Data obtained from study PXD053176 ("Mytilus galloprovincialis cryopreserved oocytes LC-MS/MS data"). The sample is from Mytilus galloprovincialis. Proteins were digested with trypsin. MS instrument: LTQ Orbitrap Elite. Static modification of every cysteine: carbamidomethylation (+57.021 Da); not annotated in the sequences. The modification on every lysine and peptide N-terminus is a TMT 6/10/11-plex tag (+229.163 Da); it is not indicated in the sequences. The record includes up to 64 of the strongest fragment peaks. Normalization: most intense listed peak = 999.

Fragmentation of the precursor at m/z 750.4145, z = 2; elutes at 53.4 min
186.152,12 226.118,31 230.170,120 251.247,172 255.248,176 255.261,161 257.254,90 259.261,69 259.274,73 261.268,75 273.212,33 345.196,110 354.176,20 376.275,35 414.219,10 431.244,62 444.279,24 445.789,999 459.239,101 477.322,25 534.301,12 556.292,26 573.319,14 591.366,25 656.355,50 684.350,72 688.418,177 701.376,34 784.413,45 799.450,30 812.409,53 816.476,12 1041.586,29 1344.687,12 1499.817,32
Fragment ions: y1 +K at 376.275, y2 +T at 477.322, y3 +N at 591.366, y4 +P at 688.418, y5 +Q at 816.476, y7 +PQ at 1041.586, b1 +D at 345.196, b2 +N at 459.239, b3 +P at 556.292, b4 +Q at 684.350, b5 +Q at 812.409, y5-NH3 at 799.450, a2 at 431.244, a4 at 656.355, a5 at 784.413, precursor at 1499.817, int(PQQ) at 354.176, cleaved tag at 230.170
Likeliest peptide: DNPQQPNTK, probability 99%
Monoisotopic mass: 1498.8146 Da; Precursor mass error: -0.1 ppm; Share of listed intensity explained: 34%; Cleavages seen: 8 of 8; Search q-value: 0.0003; Protein match: Uncharacterized protein (MGAL_10B064782, A0A8B6HDP9); Residues: 386-394; Species: Mytilus galloprovincialis; Order taken from the database: none